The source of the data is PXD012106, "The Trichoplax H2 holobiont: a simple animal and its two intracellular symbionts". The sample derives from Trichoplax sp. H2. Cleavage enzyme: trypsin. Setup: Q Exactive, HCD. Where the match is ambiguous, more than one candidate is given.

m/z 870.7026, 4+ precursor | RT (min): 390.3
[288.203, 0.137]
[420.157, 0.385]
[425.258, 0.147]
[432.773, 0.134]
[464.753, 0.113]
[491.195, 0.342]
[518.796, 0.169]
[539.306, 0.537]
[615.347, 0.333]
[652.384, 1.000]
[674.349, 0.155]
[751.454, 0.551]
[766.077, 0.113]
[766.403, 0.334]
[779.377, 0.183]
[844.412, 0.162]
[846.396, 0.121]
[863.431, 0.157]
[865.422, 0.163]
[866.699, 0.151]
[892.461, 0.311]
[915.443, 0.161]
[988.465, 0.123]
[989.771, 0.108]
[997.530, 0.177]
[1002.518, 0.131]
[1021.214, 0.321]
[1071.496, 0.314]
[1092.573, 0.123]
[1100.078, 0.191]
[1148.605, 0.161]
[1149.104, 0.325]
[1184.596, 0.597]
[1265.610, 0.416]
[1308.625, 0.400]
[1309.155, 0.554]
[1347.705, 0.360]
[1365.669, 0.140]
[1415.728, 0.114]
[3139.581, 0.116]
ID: C(+39.99)IYAAQRPQLPPVVTHNVVDSDGDLVLNHIR (40%)
Annotation: y2 = 288.203 | b3 = 420.157 | y3 = 425.258 | y7^2 = 432.773 | b4 = 491.195 | y9^2 = 518.796 | y4 = 539.306 | y5 = 652.384 | y6 = 751.454 | y21^3 = 766.077 | b7 = 846.396 | b9 = 1071.496 | y20^2 = 1100.078 | y21^2 = 1148.605 | y21^2+i = 1149.104 | b10 = 1184.596 | b24^2 = 1308.625